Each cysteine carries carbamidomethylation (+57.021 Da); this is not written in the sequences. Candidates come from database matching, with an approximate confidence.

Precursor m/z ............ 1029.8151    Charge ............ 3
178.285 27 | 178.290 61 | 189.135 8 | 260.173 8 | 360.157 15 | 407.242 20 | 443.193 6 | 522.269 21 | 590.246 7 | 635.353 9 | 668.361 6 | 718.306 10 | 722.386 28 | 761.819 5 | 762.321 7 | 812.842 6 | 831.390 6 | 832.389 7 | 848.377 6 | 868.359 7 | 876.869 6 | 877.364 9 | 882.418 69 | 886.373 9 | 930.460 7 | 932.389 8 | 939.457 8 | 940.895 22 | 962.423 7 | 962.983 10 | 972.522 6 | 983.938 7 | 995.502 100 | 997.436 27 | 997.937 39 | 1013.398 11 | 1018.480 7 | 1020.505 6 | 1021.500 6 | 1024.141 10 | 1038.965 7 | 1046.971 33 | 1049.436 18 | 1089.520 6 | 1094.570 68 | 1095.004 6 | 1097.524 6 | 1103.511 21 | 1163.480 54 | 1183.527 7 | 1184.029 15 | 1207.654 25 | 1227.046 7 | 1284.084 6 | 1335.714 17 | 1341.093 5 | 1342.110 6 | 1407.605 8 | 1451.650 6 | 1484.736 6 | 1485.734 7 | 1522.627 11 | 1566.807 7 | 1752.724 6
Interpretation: YAEAQHDAYNPFDTEQLVICSLDFAR(+14.02)
Certainty: very likely, 90%
Modifications: methylation on R26
Precursor error: +5.0 ppm
Explained intensity: 76%
Backbone bonds with an ion: 16 of 25
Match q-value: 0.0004
Protein's organism: Escherichia coli
Neutral mass: 3086.423 Da
Residues the ladder does not order: Y1-A8, P11-F12, T14-E15
Peak identities: y1 = 189.135; y2 = 260.173; int PFD = 360.157; y3 = 407.242; y4 = 522.269; int PFDTE = 590.246; y5 = 635.353; y11^2+ = 668.361; int PFDTEQ = 718.306; y6 = 722.386; b13^2+ = 761.819; b13^2+ isotope = 762.321; b8-H2O = 868.359; b15^2+ = 876.869; b15^2+ isotope = 877.364; y7 = 882.418; b8 = 886.373; b16-NH3^2+ = 932.389; b16^2+ = 940.895; y16^2+ = 962.983; y8 = 995.502; b17^2+ = 997.436; b17^2+ isotope = 997.937; p-NH3^3+ = 1024.141; b18^2+ = 1046.971; b9 = 1049.436; y9 = 1094.570; b19-NH3^2+ = 1095.004; b19^2+ = 1103.511; b10 = 1163.480; b20^2+ = 1183.527; b20^2+ isotope = 1184.029; y10 = 1207.654; b21^2+ = 1227.046; y11 = 1335.714; b23^2+ = 1341.093; b12 = 1407.605; b13 = 1522.627; b15 = 1752.724

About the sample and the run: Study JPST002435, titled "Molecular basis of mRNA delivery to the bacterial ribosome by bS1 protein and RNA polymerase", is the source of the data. Species: Escherichia coli. Sample conditions: fraction: peptide SEC fraction 8. The sample was digested using trypsin. Setup: Orbitrap Fusion Lumos, HCD.